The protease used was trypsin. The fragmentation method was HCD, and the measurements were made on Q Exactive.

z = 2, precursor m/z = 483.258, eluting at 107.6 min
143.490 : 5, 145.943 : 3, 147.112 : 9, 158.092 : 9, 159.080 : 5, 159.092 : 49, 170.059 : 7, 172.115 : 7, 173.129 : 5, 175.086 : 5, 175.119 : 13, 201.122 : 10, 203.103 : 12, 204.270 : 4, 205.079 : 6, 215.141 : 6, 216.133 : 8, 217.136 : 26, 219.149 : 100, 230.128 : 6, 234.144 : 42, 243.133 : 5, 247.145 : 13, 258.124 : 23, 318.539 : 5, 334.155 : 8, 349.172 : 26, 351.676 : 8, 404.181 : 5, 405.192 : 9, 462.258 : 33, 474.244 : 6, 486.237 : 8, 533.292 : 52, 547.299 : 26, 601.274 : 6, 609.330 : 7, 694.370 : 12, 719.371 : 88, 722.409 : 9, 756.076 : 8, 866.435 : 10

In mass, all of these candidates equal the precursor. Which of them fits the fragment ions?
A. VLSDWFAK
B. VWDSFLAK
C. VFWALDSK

The answer is C, VFWALDSK.

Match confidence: 0.99
Fragment ions: 147.112 y1, 159.092 imm(W), 216.133 y2-H2O, 219.149 a2, 230.128 WA-CO internal, 234.144 y2, 247.145 b2, 258.124 WA internal, 334.155 FW internal, 349.172 y3, 351.676 y6-NH3^2+, 405.192 FWA internal, 462.258 y4, 474.244 precursor-H2O^2+, 486.237 WALD internal, 533.292 y5, 719.371 y6, 866.435 y7